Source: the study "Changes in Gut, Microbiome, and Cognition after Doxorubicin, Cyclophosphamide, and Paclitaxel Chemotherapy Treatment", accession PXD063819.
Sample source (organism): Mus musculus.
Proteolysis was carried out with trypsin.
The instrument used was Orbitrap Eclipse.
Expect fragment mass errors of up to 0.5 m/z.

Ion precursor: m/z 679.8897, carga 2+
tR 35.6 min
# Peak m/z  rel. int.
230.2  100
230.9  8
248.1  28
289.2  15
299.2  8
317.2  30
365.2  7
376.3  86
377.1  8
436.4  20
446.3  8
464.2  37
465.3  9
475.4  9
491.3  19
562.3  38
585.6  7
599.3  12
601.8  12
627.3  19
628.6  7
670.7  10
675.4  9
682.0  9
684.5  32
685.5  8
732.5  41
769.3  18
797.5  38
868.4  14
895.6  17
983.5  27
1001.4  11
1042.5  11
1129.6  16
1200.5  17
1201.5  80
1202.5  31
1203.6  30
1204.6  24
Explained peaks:
y1: 376.3
y2: 491.3
y3: 562.3
y4: 675.4
y5: 732.5
y6: 895.6
y7: 1042.5
b1: 317.2
b2: 464.2
b3: 627.3
b4: 684.5
b5: 797.5
b6: 868.4
b7: 983.5
b2-18: 446.3
a1: 289.2
a2: 436.4
a3: 599.3
p-18(2+): 670.7
y1+i: 377.1
b2+i: 465.3
b4+i: 685.5
Proposed peptide: [TMT6plex]-SFYGIADK[TMT6plex]
Conf.: 99%
Close rivals: none
Modifications: a TMT 6/10/11-plex tag on the N-terminus and a TMT 6/10/11-plex tag on K8 | Explained intensity: 55% | Bonds covered: 7 of 7 | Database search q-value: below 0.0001 | Protein: Alpha-1,6-mannosyl-glycoprotein 2-beta-N-acetylglucosaminyltransferase (Mgat2, Q921V5) | Residues: 294-301 | Measured neutral mass: 1357.765 Da | Residues the ladder does not order: none